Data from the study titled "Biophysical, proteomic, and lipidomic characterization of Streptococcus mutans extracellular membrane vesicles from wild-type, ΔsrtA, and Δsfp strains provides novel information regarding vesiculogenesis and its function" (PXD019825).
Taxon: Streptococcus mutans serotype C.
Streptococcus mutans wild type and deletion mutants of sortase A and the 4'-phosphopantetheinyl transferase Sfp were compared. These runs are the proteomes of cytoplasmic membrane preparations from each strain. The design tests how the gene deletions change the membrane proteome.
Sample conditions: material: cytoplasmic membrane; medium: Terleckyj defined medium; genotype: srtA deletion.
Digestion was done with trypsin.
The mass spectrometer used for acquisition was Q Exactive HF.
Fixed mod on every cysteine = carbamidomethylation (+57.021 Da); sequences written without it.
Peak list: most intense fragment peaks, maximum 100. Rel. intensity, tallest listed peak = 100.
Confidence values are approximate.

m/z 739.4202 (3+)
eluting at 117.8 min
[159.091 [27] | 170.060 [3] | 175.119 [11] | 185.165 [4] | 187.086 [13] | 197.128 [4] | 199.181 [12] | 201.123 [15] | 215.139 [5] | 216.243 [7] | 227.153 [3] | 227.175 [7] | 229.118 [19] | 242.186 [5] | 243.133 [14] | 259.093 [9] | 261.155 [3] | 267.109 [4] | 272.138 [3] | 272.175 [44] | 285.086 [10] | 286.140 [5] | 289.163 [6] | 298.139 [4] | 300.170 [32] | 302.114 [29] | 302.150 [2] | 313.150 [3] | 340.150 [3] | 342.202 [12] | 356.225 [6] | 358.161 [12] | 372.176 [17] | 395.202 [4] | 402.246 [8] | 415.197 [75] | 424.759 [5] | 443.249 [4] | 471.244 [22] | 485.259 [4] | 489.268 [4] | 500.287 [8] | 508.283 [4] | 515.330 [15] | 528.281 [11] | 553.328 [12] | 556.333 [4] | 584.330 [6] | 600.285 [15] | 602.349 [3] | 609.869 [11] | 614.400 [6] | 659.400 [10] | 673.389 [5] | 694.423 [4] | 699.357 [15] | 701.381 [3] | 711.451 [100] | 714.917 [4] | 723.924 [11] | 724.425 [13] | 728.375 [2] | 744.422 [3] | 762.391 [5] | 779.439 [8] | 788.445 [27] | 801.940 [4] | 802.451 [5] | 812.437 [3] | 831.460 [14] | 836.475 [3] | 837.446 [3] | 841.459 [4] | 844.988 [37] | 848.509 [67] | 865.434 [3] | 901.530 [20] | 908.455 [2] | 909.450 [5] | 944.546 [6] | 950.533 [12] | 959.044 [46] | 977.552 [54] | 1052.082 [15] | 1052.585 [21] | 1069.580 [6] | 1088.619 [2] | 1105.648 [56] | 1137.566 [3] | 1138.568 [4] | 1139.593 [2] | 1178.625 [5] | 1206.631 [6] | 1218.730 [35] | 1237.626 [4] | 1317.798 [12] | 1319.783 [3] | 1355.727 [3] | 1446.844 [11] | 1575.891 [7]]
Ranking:
* IWDILEEVIKEHPVLLNR, 99%
Modified residues: none
Formula: C103H166N26O28
Monoisotopic mass: 2215.2365 Da
Precursor error: +1.0 ppm
Bond coverage: 17 of 17
From protein: DNA-directed RNA polymerase subunit beta' (rpoC, Q8DS47)
Location: 398-415
Organism: Streptococcus mutans
Assigned peaks: 711.451 -> y6, 415.197 -> b3, 848.509 -> y7, 1105.648 -> y9, 977.552 -> y8, 959.044 -> y16++, 272.175 -> a2, 844.988 -> y14++, 1218.730 -> y10, 300.170 -> b2, 302.114 -> internal WD, 159.091 -> W immonium, 788.445 -> y13++, 471.244 -> internal DILE, 1052.585 -> y17++ 13C, 901.530 -> y15++, 229.118 -> internal DI, 372.176 -> internal LEE, 201.123 -> internal DI-CO, 515.330 -> y4, 1052.082 -> y17++, 243.133 -> internal LE, 724.425 -> y12++ 13C, 553.328 -> y9++, 1317.798 -> y11, 199.181 -> internal IL-CO, 358.161 -> internal EEV, 342.202 -> internal DIL, 950.533 -> y16-NH3++, 609.869 -> y10++, 723.924 -> y12++, 1446.844 -> y12, 175.119 -> y1, 528.281 -> b4, 659.400 -> y11++, 259.093 -> internal EE, 500.287 -> a4, 402.246 -> y3, 779.439 -> y13-H2O++, 1575.891 -> y13, 227.175 -> internal IL, 289.163 -> y2, 356.225 -> y6++, 614.400 -> y5, 215.139 -> internal LE-CO, 242.186 -> internal IK, 424.759 -> y7++, 485.259 -> internal ILEE, 694.423 -> y6-NH3, 197.128 -> internal PV, 714.917 -> y12-H2O++, 267.109 -> internal EH, 395.202 -> internal KEH, 836.475 -> y14-NH3++, 340.150 -> internal EEV-H2O, 272.138 -> y2-NH3, 1088.619 -> y9-NH3